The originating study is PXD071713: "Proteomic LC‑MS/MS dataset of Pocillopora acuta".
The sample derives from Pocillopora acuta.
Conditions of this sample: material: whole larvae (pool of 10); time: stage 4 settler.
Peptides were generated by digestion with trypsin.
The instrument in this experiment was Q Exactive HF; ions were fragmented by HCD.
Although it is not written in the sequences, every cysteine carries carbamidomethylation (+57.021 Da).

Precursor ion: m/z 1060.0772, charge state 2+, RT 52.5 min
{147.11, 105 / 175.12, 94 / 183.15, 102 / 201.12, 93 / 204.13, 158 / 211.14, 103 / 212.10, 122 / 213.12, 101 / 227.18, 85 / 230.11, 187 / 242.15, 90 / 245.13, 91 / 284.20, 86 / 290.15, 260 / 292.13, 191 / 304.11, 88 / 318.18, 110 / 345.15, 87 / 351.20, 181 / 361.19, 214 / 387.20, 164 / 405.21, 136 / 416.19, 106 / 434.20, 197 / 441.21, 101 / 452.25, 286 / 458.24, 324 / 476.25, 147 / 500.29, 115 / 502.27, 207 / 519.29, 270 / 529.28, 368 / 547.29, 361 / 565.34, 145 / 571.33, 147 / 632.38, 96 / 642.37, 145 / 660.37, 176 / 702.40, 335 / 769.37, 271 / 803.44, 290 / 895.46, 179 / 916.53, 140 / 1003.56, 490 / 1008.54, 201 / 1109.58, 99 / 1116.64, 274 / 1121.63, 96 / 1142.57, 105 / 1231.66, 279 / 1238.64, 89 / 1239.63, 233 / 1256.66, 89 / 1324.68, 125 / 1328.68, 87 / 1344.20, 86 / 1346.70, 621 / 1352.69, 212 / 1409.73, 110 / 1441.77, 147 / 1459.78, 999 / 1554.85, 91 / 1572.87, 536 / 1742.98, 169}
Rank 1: AASFGLILDDISLTHLTFGK 0.99
Modified residues: none
Molecular formula: C98H155N23O29
Monoisotopic mass: 2118.1361 Da
Precursor mass error: +1.8 ppm
Explained intensity: 64%
Backbone bonds with an ion: 17 of 19
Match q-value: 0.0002
Protein: Prohibitin (pdam_00011584, A0A3M6THV7)
Measured neutral mass: 2118.140 Da
Residues the ladder does not order: A1-S3
Identified fragments:
y1: 147.11
int. IS: 201.12
y2: 204.13
b3-H2O: 212.10
int. LI: 227.18
b3: 230.11
int. GLI: 284.20
int. SFG: 292.13
int. FGL: 318.18
y3: 351.20
int. SFGL: 405.21
b5-H2O: 416.19
b5: 434.20
y4: 452.25
a6: 519.29
b6-H2O: 529.28
b6: 547.29
y5: 565.34
b7-H2O: 642.37
b7: 660.37
y6: 702.40
y7: 803.44
y8: 916.53
y9: 1003.56
y10: 1116.64
y11: 1231.66
y12-H2O: 1328.68
y12: 1346.70
y13-H2O: 1441.77
y13: 1459.78
y14-H2O: 1554.85
y14: 1572.87
y16: 1742.98